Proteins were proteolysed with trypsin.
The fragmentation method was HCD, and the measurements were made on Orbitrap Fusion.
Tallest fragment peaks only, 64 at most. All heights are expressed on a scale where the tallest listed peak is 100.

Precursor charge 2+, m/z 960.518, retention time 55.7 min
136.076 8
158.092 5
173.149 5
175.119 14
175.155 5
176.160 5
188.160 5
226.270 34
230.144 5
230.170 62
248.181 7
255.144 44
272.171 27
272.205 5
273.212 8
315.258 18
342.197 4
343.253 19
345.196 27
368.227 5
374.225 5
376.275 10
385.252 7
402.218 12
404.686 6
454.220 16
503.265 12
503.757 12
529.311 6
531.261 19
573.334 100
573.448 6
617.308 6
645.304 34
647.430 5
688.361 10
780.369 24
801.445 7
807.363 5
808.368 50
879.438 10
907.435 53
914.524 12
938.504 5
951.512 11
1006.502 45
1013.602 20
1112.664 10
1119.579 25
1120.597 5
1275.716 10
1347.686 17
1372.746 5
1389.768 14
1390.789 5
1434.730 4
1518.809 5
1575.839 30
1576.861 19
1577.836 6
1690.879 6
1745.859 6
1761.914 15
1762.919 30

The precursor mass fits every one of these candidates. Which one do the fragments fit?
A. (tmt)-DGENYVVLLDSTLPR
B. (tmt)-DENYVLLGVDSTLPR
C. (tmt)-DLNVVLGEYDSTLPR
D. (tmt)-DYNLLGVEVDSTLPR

The answer is A. In terms of matched b and y ions, the counts are 23 for A, 9 for B, 9 for C and 9 for D.

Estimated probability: 99%
Peak annotations:
175.119 y1
272.171 y2
385.252 y3
573.334 y5
688.361 y6
801.445 y7
914.524 y8
1013.602 y9
1112.664 y10
1275.716 y11
1389.768 y12
1518.809 y13
1575.839 y14
345.196 b1
402.218 b2
531.261 b3
645.304 b4
808.368 b5
907.435 b6
1006.502 b7
1119.579 b8
1347.686 b10
1434.730 b11
158.092 y1-17
255.144 y2-17
368.227 y3-17
1372.746 y12-17
374.225 a2
503.265 a3
617.308 a4
780.369 a5
879.438 a6
951.512 precursor-18^2
136.076 imm(Y)
230.170 intact tag